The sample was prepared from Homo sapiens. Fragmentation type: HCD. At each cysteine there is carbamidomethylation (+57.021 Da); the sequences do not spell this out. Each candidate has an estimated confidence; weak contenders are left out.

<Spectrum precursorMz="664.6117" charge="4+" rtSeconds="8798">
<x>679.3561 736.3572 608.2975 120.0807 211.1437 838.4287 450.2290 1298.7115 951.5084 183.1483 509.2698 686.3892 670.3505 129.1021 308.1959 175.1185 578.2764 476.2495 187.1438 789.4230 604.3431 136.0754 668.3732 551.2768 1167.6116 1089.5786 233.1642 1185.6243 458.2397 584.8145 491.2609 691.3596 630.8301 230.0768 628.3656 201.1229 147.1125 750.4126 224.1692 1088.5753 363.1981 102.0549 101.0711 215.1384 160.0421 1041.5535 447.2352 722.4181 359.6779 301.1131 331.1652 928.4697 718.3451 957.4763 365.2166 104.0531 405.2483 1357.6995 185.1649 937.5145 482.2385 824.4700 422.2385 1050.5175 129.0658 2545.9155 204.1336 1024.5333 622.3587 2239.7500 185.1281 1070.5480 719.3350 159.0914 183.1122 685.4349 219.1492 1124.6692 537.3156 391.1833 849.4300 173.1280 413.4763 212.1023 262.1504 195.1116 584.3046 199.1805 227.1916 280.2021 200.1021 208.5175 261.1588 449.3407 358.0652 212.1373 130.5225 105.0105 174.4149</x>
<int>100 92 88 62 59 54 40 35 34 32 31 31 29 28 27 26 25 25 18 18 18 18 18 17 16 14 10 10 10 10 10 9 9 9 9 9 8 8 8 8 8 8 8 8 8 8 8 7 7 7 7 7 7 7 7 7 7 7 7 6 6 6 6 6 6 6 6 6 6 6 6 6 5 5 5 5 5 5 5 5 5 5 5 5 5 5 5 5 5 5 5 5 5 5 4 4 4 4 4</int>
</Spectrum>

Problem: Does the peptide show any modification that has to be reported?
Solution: No modification to report.

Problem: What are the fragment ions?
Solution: y(1) +R (175.1185), y(2) +S (262.1504), y(3) +T (363.1981), y(4) +S (450.2290), y(5) +T (551.2768), y(6) +G (608.2975), y(8) +GA (736.3572), y(12) (1050.5175), y(14)(2+) +PL (630.8301), y(15) +P (1357.6995), y(15)(2+) (679.3561), b(2) +LP (211.1437), b(3) +P (308.1959), b(4) +P (405.2483), b(7) +PPS (686.3892), b(10) +PPG (937.5145), b(12) +FT (1185.6243), b(13) +L (1298.7115), y(7)-18(2+) (331.1652), y(8)-18 (718.3451), y(8)-17 (719.3350), y(8)-18(2+) (359.6779), y(15)-18(2+) (670.3505), b(7)-18 (668.3732), b(12)-18 (1167.6116), a(2) (183.1483), a(3) (280.2021), internal-GA-28 (101.0711), internal-GA (129.0658), internal-SL-28 (173.1280), internal-SL-18 (183.1122), internal-TL-28 (187.1438), internal-PP (195.1116), internal-SL (201.1229), internal-TL (215.1384), internal-PPLG (365.2166), internal-PPLGG (422.2385), internal-PPPPS (476.2495), internal-PPLGGS (509.2698), immonium F (120.0807)

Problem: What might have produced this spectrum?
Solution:
#1 LPPPPPSPPGFTLPPLGGSLGAGTSTSR	high, 99%